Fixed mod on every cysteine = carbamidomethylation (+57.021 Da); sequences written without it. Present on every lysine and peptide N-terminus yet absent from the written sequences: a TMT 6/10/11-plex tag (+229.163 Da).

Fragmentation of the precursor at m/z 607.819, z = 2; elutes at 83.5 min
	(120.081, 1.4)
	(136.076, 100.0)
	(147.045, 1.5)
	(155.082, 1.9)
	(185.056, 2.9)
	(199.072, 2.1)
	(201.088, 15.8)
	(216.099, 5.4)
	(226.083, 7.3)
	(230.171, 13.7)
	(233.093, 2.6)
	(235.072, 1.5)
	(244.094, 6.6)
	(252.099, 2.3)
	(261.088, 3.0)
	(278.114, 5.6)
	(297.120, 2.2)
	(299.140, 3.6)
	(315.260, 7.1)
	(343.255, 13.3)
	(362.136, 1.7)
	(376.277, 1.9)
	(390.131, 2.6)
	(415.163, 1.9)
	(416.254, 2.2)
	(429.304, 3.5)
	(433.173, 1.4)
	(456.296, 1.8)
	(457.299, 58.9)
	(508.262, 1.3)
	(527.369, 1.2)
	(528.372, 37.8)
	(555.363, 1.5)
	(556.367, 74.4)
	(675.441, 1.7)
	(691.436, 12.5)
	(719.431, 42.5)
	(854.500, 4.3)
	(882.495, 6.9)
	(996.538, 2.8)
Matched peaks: {"b1 +I": 343.26, "b2 +N": 457.30, "b3 +V": 556.37, "b4 +Y": 719.43, "b5 +Y": 882.50, "b6 +N": 996.54, "y2-H2O": 201.09, "a1": 315.26, "a2": 429.30, "a3": 528.37, "a4": 691.44, "a5": 854.50, "int. NE-CO": 216.10, "int. NE-H2O": 226.08, "int. NE": 244.09, "int. YN": 278.11, "Imm-Y": 136.08, "cleaved tag": 230.17}
Best match: INVYYNEA
Estimated confidence: 95%
Mods: only the fixed ones
Share of listed intensity explained: 90%
Bond coverage: 6 of 7
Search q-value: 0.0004
Stretches of unproven order: E7-A8

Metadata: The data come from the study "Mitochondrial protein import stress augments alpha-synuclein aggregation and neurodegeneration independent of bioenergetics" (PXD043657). Organism of origin: Mus musculus. Experimental condition: material: spinal cord, Triton X-100 insoluble fraction; extract: 0.5% Triton X-100 insoluble fraction. The protease here was trypsin. What were the spectra measured on? Orbitrap Fusion Lumos.